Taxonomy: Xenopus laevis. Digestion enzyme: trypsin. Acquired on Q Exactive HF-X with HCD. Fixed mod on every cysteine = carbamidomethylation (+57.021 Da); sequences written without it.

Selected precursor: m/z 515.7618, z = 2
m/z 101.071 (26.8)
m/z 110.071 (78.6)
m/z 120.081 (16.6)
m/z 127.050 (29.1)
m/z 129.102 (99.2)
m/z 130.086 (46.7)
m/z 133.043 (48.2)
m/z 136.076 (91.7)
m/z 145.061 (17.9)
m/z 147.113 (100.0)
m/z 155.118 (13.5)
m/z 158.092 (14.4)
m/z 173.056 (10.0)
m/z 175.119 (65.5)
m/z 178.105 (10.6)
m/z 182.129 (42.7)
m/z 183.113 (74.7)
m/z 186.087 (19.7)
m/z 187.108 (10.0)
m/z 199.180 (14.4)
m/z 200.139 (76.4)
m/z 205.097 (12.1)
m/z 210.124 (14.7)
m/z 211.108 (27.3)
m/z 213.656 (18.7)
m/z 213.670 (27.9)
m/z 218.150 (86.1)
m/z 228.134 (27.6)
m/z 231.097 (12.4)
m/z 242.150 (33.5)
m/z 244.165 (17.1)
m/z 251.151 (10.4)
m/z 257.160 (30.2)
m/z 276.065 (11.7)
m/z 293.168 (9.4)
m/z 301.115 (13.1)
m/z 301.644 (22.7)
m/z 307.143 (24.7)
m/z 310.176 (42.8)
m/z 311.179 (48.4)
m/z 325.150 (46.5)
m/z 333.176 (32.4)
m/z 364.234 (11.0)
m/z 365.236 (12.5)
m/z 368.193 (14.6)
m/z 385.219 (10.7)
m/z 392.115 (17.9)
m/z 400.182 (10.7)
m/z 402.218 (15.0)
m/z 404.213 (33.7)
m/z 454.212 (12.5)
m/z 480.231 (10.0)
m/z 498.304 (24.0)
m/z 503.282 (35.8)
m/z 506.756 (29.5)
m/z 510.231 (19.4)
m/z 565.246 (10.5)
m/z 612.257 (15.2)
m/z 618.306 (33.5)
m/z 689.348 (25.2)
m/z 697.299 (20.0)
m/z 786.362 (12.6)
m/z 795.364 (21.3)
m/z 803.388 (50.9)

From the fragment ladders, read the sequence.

The precursor at m/z 515.7618 with charge 2+ has a neutral mass of 1029.509 Da.

Reading from the C-terminal end, the y series starts at water plus a proton (19.018):
y1 147.113: +128.095 = K
y2 218.150: +71.037 = A
y3 333.176: +115.026 = D
y4 404.213: +71.037 = A
y5 503.282: +99.069 = V
y6 618.306: +115.024 = D
y7 689.348: +71.042 = A
y8 803.388: +114.040 = N
Delta mass, final y ion to intact peptide (MH+): 227.13 = a gap (could be A + R, or L/I + N, or Q + V, in either order)

Sequence with mass gaps: [gap 227.13]NADVADAK.

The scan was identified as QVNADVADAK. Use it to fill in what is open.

227.13 = QV (calculated 227.127)
Peptide mass: 1029.509 Da (calculated).

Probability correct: 0.99
Assignments: 101.071 [a1+] | 129.102 [y1-H2O+] | 130.086 [y1-NH3+] | 147.113 [y1+] | 200.139 [a2+] | 210.124 [b2-H2O+] | 211.108 [b2-NH3+] | 218.150 [y2+] | 228.134 [b2+] | 301.115 [internal NAD] | 325.150 [b3-NH3+] | 333.176 [y3+] | 400.182 [internal VNAD] | 404.213 [y4+] | 503.282 [y5+] | 506.756 [prec-H2O++] | 510.231 [b5-H2O+] | 618.306 [y6+] | 689.348 [y7+] | 786.362 [y8-NH3+] | 795.364 [b8-H2O+] | 803.388 [y8+]